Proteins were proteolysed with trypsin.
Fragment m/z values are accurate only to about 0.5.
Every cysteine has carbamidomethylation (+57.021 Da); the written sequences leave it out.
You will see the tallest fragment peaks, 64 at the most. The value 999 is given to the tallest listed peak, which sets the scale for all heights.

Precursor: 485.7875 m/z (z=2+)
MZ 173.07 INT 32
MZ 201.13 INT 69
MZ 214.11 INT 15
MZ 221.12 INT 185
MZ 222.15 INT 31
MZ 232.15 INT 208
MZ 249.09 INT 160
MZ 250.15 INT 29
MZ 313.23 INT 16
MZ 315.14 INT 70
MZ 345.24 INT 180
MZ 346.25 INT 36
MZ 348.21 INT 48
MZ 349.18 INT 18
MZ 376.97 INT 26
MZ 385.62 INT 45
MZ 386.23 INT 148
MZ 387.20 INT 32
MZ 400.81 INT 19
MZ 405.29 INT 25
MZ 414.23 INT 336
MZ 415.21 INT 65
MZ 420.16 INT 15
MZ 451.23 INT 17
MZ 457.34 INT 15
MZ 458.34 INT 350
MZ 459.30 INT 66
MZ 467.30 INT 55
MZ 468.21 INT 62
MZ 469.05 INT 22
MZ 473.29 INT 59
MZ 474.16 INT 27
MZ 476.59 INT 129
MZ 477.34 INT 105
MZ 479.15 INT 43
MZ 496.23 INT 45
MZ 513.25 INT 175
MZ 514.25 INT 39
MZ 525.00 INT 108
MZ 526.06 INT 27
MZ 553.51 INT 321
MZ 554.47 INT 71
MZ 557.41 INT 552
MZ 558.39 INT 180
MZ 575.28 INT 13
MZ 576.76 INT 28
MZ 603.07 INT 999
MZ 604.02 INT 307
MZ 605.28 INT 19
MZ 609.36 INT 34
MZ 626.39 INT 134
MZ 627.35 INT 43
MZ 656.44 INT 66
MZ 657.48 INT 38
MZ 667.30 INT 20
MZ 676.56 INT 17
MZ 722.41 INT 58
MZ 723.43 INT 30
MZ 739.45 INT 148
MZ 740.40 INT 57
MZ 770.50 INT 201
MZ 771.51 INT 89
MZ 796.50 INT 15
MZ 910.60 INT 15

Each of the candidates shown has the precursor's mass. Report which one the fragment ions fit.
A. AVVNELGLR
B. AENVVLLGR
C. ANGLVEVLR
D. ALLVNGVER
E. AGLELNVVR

Choose B, AENVVLLGR.

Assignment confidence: very high
Explained peaks: y2 232.15 | y3 345.24 | y4 458.34 | y5 557.41 | y6 656.44 | y7 770.50 | b2 201.13 | b3 315.14 | b4 414.23 | b5 513.25 | b6 626.39 | b7 739.45 | b8 796.50 | y2-H2O 214.11 | b5-NH3 496.23 | b6-NH3 609.36 | b7-NH3 722.41 | a2 173.07 | a4 or y7(2+) 386.23 | precursor-H2O(2+) 476.59 | b4 13C 415.21 | y4 13C 459.30 | b5 13C 514.25 | y5 13C 558.39 | b6 13C 627.35 | b7-NH3 13C 723.43 | b7 13C 740.40 | y7 13C 771.51